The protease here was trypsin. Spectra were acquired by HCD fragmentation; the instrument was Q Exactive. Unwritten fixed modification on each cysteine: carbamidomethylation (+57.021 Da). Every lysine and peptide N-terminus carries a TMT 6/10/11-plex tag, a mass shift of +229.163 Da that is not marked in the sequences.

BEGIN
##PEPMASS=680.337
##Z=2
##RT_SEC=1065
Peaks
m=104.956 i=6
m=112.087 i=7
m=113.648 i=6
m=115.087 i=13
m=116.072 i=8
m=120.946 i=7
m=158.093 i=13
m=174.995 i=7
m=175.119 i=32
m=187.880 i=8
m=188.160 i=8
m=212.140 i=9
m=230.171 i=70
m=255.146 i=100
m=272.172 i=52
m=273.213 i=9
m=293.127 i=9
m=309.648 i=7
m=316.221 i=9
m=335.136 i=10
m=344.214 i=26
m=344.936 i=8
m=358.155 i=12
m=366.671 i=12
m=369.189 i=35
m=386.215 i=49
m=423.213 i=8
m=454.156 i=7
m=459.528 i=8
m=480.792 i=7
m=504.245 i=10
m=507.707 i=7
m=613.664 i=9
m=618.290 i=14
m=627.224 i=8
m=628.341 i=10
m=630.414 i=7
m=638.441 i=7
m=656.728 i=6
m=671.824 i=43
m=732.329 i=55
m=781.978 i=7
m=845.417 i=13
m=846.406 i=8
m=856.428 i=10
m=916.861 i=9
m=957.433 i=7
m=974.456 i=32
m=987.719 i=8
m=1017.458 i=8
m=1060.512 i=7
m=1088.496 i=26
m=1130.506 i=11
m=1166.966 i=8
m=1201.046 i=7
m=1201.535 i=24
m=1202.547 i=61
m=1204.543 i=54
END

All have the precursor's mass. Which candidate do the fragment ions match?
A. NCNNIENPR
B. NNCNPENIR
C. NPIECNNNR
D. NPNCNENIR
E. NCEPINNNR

Option A. The counts of b and y ions that match are 12 for A, 5 for B, 2 for C, 2 for D and 4 for E.

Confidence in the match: 0.99
Ions assigned: 255.146 (y2-NH3); 230.171 (intact tag); 732.329 (b4); 272.172 (y2); 386.215 (y3); 671.824 (p-NH3++); 369.189 (y3-NH3); 175.119 (y1); 974.456 (b6); 1088.496 (b7); 344.214 (b1); 618.290 (b3); 158.093 (y1-NH3); 845.417 (b5); 504.245 (b2); 856.428 (y7); 628.341 (y5); 316.221 (a1); 112.087 (imm R-NH3); 957.433 (b6-NH3); 1060.512 (a7)